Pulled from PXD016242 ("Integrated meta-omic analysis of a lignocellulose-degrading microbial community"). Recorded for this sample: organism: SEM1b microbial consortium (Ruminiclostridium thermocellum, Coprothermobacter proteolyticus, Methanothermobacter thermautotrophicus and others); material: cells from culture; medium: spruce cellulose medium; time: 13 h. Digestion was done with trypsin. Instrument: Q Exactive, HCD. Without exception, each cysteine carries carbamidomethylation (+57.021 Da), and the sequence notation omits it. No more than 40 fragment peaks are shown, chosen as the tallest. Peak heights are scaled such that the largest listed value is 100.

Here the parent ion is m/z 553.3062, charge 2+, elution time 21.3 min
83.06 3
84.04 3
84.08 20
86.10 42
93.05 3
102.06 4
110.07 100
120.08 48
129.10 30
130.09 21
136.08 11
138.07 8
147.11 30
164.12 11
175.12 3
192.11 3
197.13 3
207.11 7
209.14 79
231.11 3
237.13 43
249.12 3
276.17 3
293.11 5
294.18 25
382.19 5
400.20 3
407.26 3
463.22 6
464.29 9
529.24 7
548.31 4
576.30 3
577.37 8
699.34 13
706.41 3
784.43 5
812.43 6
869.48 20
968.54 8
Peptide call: no confident match